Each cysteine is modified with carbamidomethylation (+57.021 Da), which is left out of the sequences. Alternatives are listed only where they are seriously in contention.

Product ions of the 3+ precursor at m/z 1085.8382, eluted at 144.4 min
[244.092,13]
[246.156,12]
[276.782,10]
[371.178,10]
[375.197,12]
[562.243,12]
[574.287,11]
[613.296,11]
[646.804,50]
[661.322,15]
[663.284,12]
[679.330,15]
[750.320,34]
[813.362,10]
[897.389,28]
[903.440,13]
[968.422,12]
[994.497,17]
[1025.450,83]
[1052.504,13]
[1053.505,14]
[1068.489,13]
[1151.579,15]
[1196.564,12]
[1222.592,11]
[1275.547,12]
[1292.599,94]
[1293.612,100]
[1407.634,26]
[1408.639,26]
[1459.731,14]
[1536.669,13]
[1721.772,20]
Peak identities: y(12)+ 13C = 1293.612, y(12)+ = 1292.599, y(9)+ = 1025.450, y(12)++ = 646.804, y(6)+ = 750.320, y(7)+ = 897.389, y(13)+ = 1407.634, y(13)+ 13C = 1408.639, b(6)+ = 679.330, b(10)+ = 1151.579, b(6)-H2O+ = 661.322, b(9)+ 13C = 1053.505, QD internal = 244.092, b(8)-H2O+ = 903.440, b(9)+ = 1052.504, y(5)+ = 663.284, b(5)-H2O+ = 562.243, y(8)+ = 968.422, y(3)+ = 375.197, y(2)+ = 246.156, b(11)+ = 1222.592
ID: SELSYVLEMVAELAGQQDPGLGAFSCQEAR
Chance of being right: 90%
Molecular formula: C139H219N37O49S2
Precursor mass error: -9.1 ppm
Intensity explained: 80%
Bonds covered: 13 of 29
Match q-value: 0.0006
Neutral mass: 3254.493 Da
Residues the ladder does not order: S1-V6, L7-M9, E12-Q17, P19-L21, C26-Q27, A29-R30

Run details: The sample material stems from Cricetulus griseus. Experimental condition: strain: CHO-K1 (monoclonal antibody producing); material: cells; medium: SFM-II; treatment: temperature shift to 31 °C. The digestion used trypsin. Recorded with HCD fragmentation (instrument: Orbitrap Eclipse).